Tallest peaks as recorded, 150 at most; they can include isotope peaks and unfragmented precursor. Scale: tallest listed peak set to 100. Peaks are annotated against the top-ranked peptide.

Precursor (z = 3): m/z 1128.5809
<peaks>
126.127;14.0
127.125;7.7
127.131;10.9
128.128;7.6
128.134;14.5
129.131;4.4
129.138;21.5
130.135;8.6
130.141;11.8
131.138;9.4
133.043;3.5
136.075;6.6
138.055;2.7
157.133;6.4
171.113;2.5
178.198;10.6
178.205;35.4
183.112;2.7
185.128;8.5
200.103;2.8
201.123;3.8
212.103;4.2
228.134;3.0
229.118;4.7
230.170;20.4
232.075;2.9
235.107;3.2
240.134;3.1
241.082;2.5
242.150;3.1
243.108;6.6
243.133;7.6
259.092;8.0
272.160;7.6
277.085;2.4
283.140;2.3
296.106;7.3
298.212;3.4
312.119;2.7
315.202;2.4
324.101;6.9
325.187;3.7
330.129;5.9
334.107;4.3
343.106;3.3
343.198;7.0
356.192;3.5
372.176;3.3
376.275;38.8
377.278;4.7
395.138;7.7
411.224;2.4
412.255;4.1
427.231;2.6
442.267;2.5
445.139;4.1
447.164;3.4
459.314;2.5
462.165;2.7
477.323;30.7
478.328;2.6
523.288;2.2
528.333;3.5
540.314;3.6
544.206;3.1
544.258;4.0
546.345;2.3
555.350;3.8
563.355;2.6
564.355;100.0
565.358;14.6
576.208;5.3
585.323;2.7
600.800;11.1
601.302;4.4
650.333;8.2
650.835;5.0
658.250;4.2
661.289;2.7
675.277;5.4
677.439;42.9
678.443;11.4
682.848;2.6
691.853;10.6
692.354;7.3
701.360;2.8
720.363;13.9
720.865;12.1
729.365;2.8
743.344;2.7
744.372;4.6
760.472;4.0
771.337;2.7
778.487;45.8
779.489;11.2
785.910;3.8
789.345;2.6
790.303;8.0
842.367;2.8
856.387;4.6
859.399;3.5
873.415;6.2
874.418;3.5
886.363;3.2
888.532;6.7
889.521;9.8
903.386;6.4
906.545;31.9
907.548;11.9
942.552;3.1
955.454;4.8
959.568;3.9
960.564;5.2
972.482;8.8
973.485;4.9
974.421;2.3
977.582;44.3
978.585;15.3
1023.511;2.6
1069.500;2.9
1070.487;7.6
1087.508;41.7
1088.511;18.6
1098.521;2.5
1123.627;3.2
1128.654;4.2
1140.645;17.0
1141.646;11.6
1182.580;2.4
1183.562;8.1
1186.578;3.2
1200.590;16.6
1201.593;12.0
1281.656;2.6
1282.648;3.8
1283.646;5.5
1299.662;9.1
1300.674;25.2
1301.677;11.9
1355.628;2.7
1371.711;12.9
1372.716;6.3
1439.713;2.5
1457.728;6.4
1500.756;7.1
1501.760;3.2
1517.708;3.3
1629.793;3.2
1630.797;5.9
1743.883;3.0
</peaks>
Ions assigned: 376.275 y1; 477.323 y2; 564.355 y3; 677.439 y4; 778.487 y5; 906.545 y6; 977.582 y7; 1140.645 y8; 1300.674 y9; 1371.711 y10; 1500.756 y11; 1629.793 y12; 185.128 b2; 298.212 b3; 412.255 b4; 540.314 b5; 744.372 b7; 873.415 b8; 972.482 b9; 1087.508 b10; 1200.590 b11; 1299.662 b12; 1457.728 b14; 459.314 y2-18; 546.345 y3-18; 760.472 y5-18; 888.532 y6-18; 889.521 y6-17; 959.568 y7-18; 960.564 y7-17; 1123.627 y8-17; 1283.646 y9-17; 523.288 b5-17; 856.387 b8-17; 955.454 b9-17; 1023.511 b10-64; 1069.500 b10-18; 1070.487 b10-17; 1182.580 b11-18; 1183.562 b11-17; 1281.656 b12-18; 1439.713 b14-18; 157.133 a2; 171.113 GL internal; 183.112 VT-18 internal; 200.103 AQ internal; 201.123 VT internal; 228.134 IN internal; 229.118 EV internal; 232.075 AC(+57.02) internal; 235.107 YA internal; 241.082 EE-18 internal; 242.150 GLA internal; 243.108 NQ internal; 243.133 IE internal; 259.092 EE internal; 272.160 TGL internal; 277.085 M(+15.99)E internal; 296.106 C(+57.02)Y-28 internal; 312.119 EEA-18 internal; 324.101 C(+57.02)Y internal; 325.187 QTI-18 internal; 330.129 EEA internal; 334.107 GM(+15.99)E internal; 343.198 QTI internal; 356.192 INQ internal; 372.176 IEE internal; 395.138 AC(+57.02)Y internal; 427.231 AINQ internal; 447.164 NQGM(+15.99) internal; 462.165 QGM(+15.99)E internal; 133.043 imm(C(cam)); 136.075 imm(Y); 230.170 intact tag; 126.127 reporter ion; 127.125 reporter ion; 127.131 reporter ion; 128.128 reporter ion; 128.134 reporter ion; 129.131 reporter ion; 129.138 reporter ion; 130.135 reporter ion; 130.141 reporter ion; 131.138 reporter ion; 377.278 y1 13C; 478.328 y2 13C; 565.358 y3 13C; 678.443 y4 13C; 779.489 y5 13C; 874.418 b8 13C; 907.548 y6 13C; 973.485 b9 13C; 978.585 y7 13C; 1088.511 b10 13C; 1141.646 y8 13C; 1201.593 b11 13C; 1282.648 b12-18 13C; 1301.677 y9 13C; 1372.716 y10 13C; 1501.760 y11 13C; 1630.797 y12 13C
Interpretation: LAINQGM(+15.99)EVDLVTGLAIEEAC(+57.02)YAQTISTK(+229.16) - 99%
Precursor error: +0.2 ppm
Matched intensity: 80%
Organism: Mus musculus
Measured neutral mass: 3382.721 Da
Order taken from the database: L1-A2, G6-M7, T13-G14, L15-I17

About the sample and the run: The sample was sourced from Mus musculus. Experimental condition: run type: fraction series; material: liver; genotype: Hlcs floxed; time: 24 h fasted; tmt mix: eGFP-injected control and iCre-injected Hlcs liver knockout; fraction: 14. The sample was digested using trypsin. The peptide ions were fragmented by HCD; the mass spectrometer was Orbitrap Fusion Lumos.